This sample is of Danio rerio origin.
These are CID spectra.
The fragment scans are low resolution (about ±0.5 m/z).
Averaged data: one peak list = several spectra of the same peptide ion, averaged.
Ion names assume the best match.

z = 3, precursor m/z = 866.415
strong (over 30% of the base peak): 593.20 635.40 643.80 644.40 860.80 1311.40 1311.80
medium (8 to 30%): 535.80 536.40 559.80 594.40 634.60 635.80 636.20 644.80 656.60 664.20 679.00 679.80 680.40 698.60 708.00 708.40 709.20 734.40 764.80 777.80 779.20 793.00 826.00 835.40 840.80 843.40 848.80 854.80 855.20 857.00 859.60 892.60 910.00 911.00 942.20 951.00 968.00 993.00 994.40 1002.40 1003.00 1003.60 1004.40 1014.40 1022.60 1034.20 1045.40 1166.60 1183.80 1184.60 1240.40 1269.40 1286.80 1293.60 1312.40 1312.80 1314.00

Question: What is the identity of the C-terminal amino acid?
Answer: Arginine (R)

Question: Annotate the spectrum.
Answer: y(11)^2 (559.80), y(5) (593.20), y(13)^2 (643.80), y(6) (664.20), y(15)^2 (708.00), y(7) (779.20), y(17)^2 (793.00), b(17)^2 (826.00), y(18)^2 (843.40), b(19)^2 (910.00), y(20)^2 (951.00), b(21)^2 (1003.00), b(12) (1240.40), b(13) (1311.40)

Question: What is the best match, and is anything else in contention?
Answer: TFM(+15.99)LSTSQTGLGAPANGPADAGPYTR
Estimated probability: 0.99

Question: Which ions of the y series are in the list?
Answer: y5, y6, y7, y11, y13, y15, y17, y18 and y20.

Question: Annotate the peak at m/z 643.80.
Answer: m/z 643.80: y(13)^2, the last 13 residues (PANGPADAGPYTR), charge 2+.

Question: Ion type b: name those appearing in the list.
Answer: b12, b13, b17, b19 and b21.